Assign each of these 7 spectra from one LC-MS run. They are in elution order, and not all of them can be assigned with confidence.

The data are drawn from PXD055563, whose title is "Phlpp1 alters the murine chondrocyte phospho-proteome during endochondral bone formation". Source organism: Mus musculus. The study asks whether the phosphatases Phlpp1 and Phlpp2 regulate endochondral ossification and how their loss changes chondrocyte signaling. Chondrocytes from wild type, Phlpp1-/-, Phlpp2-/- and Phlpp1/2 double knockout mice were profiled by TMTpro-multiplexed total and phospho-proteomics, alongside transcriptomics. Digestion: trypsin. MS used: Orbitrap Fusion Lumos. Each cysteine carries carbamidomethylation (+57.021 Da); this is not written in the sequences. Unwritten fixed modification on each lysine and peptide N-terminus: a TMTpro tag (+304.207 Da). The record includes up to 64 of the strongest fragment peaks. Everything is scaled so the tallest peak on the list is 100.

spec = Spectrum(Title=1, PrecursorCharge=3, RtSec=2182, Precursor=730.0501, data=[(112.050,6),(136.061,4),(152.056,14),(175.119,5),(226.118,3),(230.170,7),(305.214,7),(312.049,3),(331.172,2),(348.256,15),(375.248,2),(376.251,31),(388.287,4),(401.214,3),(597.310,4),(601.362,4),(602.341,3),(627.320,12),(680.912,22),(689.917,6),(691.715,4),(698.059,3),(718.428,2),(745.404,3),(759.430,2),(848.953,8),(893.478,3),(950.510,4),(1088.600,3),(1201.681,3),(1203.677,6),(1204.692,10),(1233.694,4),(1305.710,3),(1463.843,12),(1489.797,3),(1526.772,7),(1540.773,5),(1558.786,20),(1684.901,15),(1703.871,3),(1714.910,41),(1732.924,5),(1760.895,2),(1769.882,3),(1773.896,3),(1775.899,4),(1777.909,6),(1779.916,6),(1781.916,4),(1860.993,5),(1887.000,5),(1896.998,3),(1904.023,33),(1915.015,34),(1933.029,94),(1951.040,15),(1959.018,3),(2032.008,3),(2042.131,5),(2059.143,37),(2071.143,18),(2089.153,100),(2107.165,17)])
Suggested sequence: APQGTQGSKPAQS[+79.9663]SR
Chance of being right: 0.50
Alternatives: APQGTQGSKPAQSS[+79.9663]R (0.50)
Localization is not certain.
Fragment assignments (top candidate): 175.12 (y1), 305.21 (cleaved tag), 331.17 (y3-H3PO4), 348.26 (a1), 376.25 (b1), 601.36 (b3), 602.34 (y9-H3PO4++), 627.32 (y6-H3PO4), 745.40 (y12-H3PO4++), 759.43 (b5), 1203.68 (y9-H3PO4), 1463.84 (b9), 1489.80 (y12-H3PO4), 1714.91 (y14-H3PO4)

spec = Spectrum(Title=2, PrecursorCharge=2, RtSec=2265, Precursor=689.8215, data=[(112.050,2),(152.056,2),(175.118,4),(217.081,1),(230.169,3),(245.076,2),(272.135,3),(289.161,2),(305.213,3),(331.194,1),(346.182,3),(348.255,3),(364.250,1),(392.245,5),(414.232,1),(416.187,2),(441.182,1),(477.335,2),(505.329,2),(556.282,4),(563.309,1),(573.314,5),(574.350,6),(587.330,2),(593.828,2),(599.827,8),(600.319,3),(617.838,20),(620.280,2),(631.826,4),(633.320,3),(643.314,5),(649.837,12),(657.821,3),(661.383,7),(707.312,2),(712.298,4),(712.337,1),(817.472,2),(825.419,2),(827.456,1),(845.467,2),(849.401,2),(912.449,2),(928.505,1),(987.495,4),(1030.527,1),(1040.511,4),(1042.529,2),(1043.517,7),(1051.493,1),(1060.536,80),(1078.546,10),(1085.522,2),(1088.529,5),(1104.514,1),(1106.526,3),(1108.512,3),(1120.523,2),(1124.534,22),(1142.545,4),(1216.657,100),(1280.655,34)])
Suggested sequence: SIS[+79.9663]SPSM[+15.9949]NR
Chance of being right: 0.90
PTMs: phosphorylation on S3 and oxidation on M7
Explained intensity: 12%
Fragment assignments: 175.12 (y1), 272.14 (y2-NH3), 289.16 (y2), 305.21 (cleaved tag), 364.25 (a1), 392.25 (b1), 477.34 (a2), 505.33 (b2), 556.28 (y5-CH4SO), 574.35 (b3-H3PO4), 620.28 (y5), 643.31 (y6-CH4SO), 657.82 (precursor-CH4SO++), 661.38 (b4-H3PO4), 707.31 (y6), 845.47 (b6-H3PO4)

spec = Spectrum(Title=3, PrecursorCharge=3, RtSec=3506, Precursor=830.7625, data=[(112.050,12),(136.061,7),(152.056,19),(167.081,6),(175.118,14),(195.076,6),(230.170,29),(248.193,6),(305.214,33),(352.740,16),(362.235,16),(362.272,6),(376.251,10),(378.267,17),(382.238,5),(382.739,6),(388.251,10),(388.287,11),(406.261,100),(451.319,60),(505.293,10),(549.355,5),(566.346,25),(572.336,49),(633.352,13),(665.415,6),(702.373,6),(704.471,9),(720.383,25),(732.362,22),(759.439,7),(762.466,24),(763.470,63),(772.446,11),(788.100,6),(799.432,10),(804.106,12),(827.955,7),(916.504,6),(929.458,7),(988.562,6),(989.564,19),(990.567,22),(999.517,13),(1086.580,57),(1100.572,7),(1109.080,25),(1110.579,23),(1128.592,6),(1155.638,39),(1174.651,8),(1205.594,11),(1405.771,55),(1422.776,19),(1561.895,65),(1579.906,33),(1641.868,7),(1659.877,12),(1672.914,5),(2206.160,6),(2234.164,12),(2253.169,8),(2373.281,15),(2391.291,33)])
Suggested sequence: AEQSPVSSDVEVSS[+79.9663]PKR
Chance of being right: 0.70
Alternatives: AEQSPVSSDVEVS[+79.9663]SPKR (0.20)
Localization is not certain.
Fragment assignments (top candidate): 175.12 (y1), 305.21 (cleaved tag), 352.74 (y3++), 376.25 (b1), 505.29 (b2), 633.35 (b3), 702.37 (b4-H2O), 704.47 (y3), 720.38 (b4), 799.43 (b5-H2O), 916.50 (b6), 929.46 (y14++), 1205.59 (b9), 1672.91 (y13-H3PO4)

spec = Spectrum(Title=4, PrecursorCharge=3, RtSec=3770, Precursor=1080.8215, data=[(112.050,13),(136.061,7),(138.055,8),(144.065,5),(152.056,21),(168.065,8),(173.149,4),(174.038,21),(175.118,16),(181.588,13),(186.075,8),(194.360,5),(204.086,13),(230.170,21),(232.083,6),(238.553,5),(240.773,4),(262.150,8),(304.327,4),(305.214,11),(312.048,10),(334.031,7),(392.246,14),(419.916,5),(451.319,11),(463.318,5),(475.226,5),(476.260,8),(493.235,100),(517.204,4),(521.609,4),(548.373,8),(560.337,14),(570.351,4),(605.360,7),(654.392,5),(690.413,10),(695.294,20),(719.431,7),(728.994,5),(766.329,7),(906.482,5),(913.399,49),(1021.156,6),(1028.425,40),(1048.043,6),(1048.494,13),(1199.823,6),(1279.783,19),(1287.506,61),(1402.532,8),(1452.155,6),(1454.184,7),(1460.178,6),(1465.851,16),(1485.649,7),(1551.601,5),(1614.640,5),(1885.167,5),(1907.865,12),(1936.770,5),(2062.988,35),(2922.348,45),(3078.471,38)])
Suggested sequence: SVSKES[+79.9663]VASM[+15.9949]GADSGDDFASDGSSSR
Chance of being right: 0.70
Alternatives: SVS[+79.9663]KESVASM[+15.9949]GADSGDDFASDGSSSR (0.20)
Localization is not certain.
Fragment assignments (top candidate): 175.12 (y1), 262.15 (y2), 305.21 (cleaved tag), 392.25 (b1), 463.32 (a2), 475.23 (y5-H2O), 493.24 (y5), 560.34 (b3-H2O), 570.35 (b5++), 654.39 (b7-H3PO4++), 695.29 (y7), 766.33 (y8), 913.40 (y9), 1028.43 (y10), 1287.51 (y13), 1402.53 (y14), 1465.85 (b9-H3PO4)

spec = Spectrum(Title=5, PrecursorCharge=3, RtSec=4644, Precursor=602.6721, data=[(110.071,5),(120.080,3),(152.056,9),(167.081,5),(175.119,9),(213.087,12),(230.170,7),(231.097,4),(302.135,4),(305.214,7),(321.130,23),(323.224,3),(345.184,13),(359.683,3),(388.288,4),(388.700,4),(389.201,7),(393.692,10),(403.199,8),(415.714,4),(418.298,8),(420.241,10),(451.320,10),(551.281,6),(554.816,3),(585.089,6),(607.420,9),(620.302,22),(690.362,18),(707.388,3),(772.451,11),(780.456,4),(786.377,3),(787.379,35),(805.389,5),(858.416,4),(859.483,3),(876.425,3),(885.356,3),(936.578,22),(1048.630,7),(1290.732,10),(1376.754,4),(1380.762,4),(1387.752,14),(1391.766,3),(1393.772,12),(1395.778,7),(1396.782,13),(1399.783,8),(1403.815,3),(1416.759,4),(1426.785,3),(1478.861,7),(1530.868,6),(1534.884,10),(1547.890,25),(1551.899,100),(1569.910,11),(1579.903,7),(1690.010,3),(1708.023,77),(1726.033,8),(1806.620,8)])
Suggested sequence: LLS[+79.9663]GDSIEKR
Chance of being right: 0.90
PTMs: phosphorylation on S3
Explained intensity: 12%
Fragment assignments: 175.12 (y1), 305.21 (cleaved tag), 418.30 (b1), 554.82 (y7++), 607.42 (y2), 772.45 (b5-H3PO4), 859.48 (b6-H3PO4), 936.58 (y5), 1290.73 (y9-H3PO4)

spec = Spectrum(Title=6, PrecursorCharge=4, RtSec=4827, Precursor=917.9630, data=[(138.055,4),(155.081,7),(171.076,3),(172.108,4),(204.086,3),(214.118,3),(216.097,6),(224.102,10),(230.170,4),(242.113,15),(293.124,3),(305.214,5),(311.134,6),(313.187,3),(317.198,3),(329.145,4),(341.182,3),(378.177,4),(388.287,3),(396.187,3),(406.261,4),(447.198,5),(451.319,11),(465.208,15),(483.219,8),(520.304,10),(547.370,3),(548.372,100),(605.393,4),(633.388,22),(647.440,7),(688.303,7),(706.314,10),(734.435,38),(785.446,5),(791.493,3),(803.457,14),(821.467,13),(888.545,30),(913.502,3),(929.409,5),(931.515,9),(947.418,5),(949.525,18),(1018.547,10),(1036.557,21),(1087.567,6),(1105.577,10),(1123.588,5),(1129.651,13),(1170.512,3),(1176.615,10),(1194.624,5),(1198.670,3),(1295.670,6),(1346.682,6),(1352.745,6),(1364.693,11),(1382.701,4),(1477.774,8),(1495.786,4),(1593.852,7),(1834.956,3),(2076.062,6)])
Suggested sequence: TNLTSQSSATSLPGSPGSPGSPGS[+79.9663]PGSPGSVPK
Chance of being right: 0.85
Alternatives: TNLTSQSSATSLPGSPGSPGS[+79.9663]PGSPGSPGSVPK (0.05)
Localization is not certain.
PTMs: phosphorylation on S24
Explained intensity: 80%
Fragment assignments (top candidate): 155.08 (int PG), 216.10 (int SQ), 224.10 (int PGS-H2O), 242.11 (int PGS), 305.21 (cleaved tag), 329.15 (int SPGS), 341.18 (int PGSV), 396.19 (int PGSPG), 406.26 (b1), 451.32 (y1), 483.22 (int PGSPGS), 520.30 (b2), 548.37 (y2), 605.39 (a3), 633.39 (b3), 647.44 (y3), 734.44 (b4), 791.49 (y5), 803.46 (b5-H2O), 821.47 (b5), 888.55 (y6), 931.52 (b6-H2O), 949.53 (b6), 1018.55 (b7-H2O), 1036.56 (b7), 1105.58 (b8-H2O), 1123.59 (b8), 1129.65 (y9), 1176.62 (b9-H2O), 1194.62 (b9), 1198.67 (y10-H3PO4), 1295.67 (b10), 1352.75 (y12-H3PO4), 1364.69 (b11-H2O), 1382.70 (b11), 1477.77 (b12-H2O), 1495.79 (b12), 1593.85 (y15-H3PO4), 1834.96 (y18-H3PO4), 2076.06 (y21-H3PO4)

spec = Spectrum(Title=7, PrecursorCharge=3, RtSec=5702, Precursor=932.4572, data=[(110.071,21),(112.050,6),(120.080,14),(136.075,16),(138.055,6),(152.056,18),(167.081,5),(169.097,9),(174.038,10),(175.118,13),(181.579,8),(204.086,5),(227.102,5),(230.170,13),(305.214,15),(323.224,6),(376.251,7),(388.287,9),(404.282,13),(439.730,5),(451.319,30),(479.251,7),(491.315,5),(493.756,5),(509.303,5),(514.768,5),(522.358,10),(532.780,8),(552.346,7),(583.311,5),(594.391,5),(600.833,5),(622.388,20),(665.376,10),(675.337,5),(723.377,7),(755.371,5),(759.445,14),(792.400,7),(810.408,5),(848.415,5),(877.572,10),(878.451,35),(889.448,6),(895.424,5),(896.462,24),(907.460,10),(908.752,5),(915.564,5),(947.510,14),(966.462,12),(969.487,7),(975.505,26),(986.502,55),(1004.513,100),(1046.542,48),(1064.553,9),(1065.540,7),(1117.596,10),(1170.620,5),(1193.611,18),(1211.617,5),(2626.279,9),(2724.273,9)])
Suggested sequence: VSSSSGSPAFSS[+79.9663]AAALPPGSYASLGR
Chance of being right: 0.55
Alternatives: VSSSSGSPAFS[+79.9663]SAAALPPGSYASLGR (0.35)
Localization is not certain.
Fragment assignments (top candidate): 120.08 (immonium F), 136.08 (immonium Y), 169.10 (int PA), 175.12 (y1), 305.21 (cleaved tag), 404.28 (b1), 491.32 (b2), 493.76 (y10-H2O++), 665.38 (b4), 792.40 (y8-H2O), 810.41 (y8), 878.45 (b7-H2O), 889.45 (y9-H2O), 896.46 (b7), 907.46 (y9), 975.51 (b8-H2O), 986.50 (y10-H2O), 1004.51 (y10), 1046.54 (b9-H2O), 1064.55 (b9), 1117.60 (y11), 1170.62 (y12-H2O), 1193.61 (b10-H2O), 1211.62 (b10)